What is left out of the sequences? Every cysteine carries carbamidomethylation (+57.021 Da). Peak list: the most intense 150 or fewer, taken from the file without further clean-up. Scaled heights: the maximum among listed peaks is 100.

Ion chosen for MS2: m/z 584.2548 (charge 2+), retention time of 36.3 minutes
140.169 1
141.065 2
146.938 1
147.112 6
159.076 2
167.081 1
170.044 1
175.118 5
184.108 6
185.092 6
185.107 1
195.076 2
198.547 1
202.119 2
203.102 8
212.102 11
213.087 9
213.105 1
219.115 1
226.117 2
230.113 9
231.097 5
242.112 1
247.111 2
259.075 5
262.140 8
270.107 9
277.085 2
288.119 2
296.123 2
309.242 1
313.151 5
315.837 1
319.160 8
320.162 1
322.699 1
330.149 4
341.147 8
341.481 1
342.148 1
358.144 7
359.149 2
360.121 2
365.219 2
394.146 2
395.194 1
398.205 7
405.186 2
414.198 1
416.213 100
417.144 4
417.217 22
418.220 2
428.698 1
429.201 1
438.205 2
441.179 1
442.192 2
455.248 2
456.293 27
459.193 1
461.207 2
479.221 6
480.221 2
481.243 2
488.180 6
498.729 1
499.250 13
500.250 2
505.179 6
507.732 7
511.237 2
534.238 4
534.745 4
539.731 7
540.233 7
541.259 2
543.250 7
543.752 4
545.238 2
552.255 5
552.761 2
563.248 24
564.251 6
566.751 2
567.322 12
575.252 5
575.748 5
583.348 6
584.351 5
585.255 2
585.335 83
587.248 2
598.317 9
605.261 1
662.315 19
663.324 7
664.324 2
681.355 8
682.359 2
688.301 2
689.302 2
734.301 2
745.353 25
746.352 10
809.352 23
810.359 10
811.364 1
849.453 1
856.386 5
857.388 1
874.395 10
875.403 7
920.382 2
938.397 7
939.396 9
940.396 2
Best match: AGTEM(ox)VM(ox)PGDK
Conf.: almost certain, 99%
Modifications: oxidation on M5 and oxidation on M7
Calculated monoisotopic mass: 1166.4948 Da
Mass error: +0.2 ppm
Share of listed intensity explained: 62%
Backbone bonds with an ion: 8 of 10
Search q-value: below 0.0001
Species: Bdellovibrio bacteriovorus
Neutral mass: 1166.495 Da
Residues the ladder does not order: A1-T3
Peak labels:
416.213,y4
745.353,y7-CH4SO
563.248,y5
809.352,y7
417.217,y4 13C
662.315,y6
499.250,y5-CH4SO
212.102,b3-H2O
746.352,y7-CH4SO 13C
810.359,y7 13C
874.395,y8-CH4SO
270.107,PGD internal
230.113,b3
598.317,y6-CH4SO
213.087,TE-H2O internal
341.147,b4-H2O
319.160,y3
262.140,y2
203.102,TE-CO internal
938.397,y8
398.205,y4-H2O
663.324,y6 13C
539.731,y10-H2O^2
875.403,y8-CH4SO 13C
540.233,y10-H2O^2 13C
564.251,y5 13C
147.112,y1
488.180,b5-H2O
259.075,EM(ox)-H2O internal
231.097,TE internal
575.748,p-NH3^2
575.252,p-H2O^2
552.255,p-CH4SO^2
417.144,M(ox)PGD internal
288.119,GTE internal
247.111,M(ox)V internal
159.076,GT internal
394.146,M(ox)VM(ox) internal
141.065,GT-H2O internal
587.248,b6-H2O
688.301,b7-CH4SO
920.382,y8-H2O
277.085,EM(ox) internal
500.250,y5-CH4SO 13C
689.302,b7-CH4SO 13C
202.119,a3
442.192,b5-CH4SO
541.259,b6-CH4SO
664.324,y6 13C2
545.238,y5-H2O
418.220,y4 13C2
552.761,p-CH4SO^2 13C
605.261,b6
342.148,b4-H2O 13C
811.364,y7 13C2
219.115,M(ox)V-CO internal
213.105,b3-H2O 13C
320.162,y3 13C

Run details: Experimental condition: organism: Bdellovibrio bacteriovorus; material: cells; extract: whole cell extract; method: Q Exactive, HCD, 120 min gradient. Cleavage enzyme: trypsin. Fragmentation was carried out by HCD.